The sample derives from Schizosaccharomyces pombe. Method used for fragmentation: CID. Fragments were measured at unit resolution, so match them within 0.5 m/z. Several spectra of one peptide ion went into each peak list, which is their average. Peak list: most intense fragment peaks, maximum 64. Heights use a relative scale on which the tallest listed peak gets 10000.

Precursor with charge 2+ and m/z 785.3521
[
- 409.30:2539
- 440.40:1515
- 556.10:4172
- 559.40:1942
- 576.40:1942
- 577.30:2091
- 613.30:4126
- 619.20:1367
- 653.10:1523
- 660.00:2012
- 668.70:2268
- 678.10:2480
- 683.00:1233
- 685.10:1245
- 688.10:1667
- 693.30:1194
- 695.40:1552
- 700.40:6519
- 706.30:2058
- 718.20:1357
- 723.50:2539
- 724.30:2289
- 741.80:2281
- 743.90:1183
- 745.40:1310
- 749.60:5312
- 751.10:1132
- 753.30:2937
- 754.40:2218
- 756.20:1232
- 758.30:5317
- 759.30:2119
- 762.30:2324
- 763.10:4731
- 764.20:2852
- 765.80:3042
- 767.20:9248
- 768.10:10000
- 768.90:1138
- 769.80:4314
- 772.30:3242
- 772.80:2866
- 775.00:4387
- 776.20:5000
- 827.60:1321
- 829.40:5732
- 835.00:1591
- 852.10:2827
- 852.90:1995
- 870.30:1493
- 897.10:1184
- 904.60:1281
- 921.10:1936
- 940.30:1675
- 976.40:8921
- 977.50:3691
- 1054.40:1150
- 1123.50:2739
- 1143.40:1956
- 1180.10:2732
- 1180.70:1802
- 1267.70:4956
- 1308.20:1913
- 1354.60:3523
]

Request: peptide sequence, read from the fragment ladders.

Precursor m/z 785.3521 at 2+ works out to 1568.690 Da neutral mass.

y ladder, starting at 19.018 for water plus a proton, read from the C-terminus:
y ion 409.30: +390.28 = residues not identified by this step
y ion 556.10: +146.80 = F
y ion 613.30: +57.20 = G
y ion 700.40: +87.10 = S
y ion 829.40: +129.00 = E
y ion 976.40: +147.00 = F
y ion 1123.50: +147.10 = F
y ion 1180.70: +57.20 = G
y ion 1267.70: +87.00 = S
y ion 1354.60: +86.90 = S
MH+ minus the last y ion: 215.10 = possibly K/Q + S, or N + T

That gives <gap 215.10>SSGFFESGF<gap 390.28>; these steps do not settle the rest.

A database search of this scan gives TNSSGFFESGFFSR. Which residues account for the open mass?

TN accounts for the 215.10 gap (calc. 215.091).
FSR accounts for the 390.28 gap (calc. 390.202).
The whole peptide comes to 1568.690 Da, against 1568.690 measured.

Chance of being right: 99%
Interpreted peaks: 409.30 = y3, 556.10 = y4, 577.30 = b6-NH3, 613.30 = y5, 700.40 = y6, 776.20 = precursor-H2O++, 829.40 = y7, 870.30 = b8, 940.30 = b9-NH3, 976.40 = y8, 977.50 = y8 iso1, 1123.50 = y9, 1143.40 = b11-H2O, 1180.70 = y10, 1267.70 = y11, 1354.60 = y12